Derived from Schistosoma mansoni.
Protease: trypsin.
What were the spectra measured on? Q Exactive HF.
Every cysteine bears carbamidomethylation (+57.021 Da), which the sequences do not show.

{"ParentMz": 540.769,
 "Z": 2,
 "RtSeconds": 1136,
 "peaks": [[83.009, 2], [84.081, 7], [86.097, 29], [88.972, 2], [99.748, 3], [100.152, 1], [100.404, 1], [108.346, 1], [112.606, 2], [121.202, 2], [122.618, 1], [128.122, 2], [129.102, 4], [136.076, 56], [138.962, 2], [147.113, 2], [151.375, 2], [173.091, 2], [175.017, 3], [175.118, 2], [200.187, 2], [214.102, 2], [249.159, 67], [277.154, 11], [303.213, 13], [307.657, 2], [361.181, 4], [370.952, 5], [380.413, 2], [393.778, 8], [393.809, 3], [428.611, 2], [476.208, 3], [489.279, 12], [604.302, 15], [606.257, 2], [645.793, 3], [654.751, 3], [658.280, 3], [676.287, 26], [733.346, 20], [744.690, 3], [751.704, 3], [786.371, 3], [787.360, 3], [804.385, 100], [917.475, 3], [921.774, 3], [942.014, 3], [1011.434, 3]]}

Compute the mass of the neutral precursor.
The calculation (m/z − 1.00728) × 2 returns 1079.523 Da.

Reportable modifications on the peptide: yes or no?
No, none.

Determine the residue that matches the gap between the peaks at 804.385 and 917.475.
The distance between the peaks is 113.090, which fits the residue mass of leucine or isoleucine (L/I), 113.084.

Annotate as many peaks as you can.
147.113 is y1 | 303.213 is y2 | 489.279 is y4 | 604.302 is y5 | 733.346 is y6 | 804.385 is y7 | 917.475 is y8 | 277.154 is b2 | 129.102 is y1-H2O | 786.371 is y7-H2O | 787.360 is y7-NH3 | 249.159 is a2 | 84.081 is Imm-K-NH3 | 86.097 is Imm-L/I | 136.076 is Imm-Y

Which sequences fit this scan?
{"YIAEDADRK": "confident, 99%"}

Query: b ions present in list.
b2.

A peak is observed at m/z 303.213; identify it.
The signal at m/z 303.213 corresponds to y2, namely the last 2 residues (RK), charge 1+.

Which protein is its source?
Tropomyosin-1 (P42637), residues 153 to 161; the same sequence is also encoded elsewhere (other genes: 2).